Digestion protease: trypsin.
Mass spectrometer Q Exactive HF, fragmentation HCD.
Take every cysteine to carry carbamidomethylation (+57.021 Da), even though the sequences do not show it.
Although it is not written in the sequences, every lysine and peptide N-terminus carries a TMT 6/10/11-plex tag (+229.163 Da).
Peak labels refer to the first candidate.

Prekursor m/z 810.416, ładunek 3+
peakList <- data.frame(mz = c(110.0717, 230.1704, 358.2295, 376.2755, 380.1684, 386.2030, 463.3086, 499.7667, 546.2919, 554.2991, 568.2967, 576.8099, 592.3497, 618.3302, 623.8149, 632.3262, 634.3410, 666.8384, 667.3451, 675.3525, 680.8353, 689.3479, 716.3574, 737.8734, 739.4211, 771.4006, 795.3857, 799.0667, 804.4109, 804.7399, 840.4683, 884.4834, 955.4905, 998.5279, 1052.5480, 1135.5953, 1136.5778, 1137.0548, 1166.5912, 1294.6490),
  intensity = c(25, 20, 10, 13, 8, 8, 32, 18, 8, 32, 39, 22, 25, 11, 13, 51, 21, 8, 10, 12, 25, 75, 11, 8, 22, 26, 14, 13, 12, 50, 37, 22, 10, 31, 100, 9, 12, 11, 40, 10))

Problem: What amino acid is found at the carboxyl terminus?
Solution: Lysine, symbol K.

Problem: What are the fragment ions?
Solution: y1 at 376.2755 | y2 at 463.3086 | y3 at 592.3497 | y4 at 739.4211 | y5 at 840.4683 | y6 at 955.4905 | y7 at 1052.5480 | y8 at 1166.5912 | y9 at 1294.6490 | y10++ at 716.3574 | b1 at 358.2295 | b3 at 634.3410 | b4 at 771.4006 | b4++ at 386.2030 | b5 at 884.4834 | b6 at 998.5279 | b6++ at 499.7667 | b7 at 1135.5953 | b7++ at 568.2967 | b8++ at 632.3262 | b9++ at 689.3479 | b10++ at 737.8734 | b11++ at 795.3857 | b8-NH3++ at 623.8149 | b9-NH3++ at 680.8353 | prec-H2O+++ at 804.4109 | prec-NH3+++ at 804.7399 | NHQ internal at 380.1684 | immonium H at 110.0717 | tag ion at 230.1704

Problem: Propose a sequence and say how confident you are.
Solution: QFEHLNHQNPDTFESK - 0.99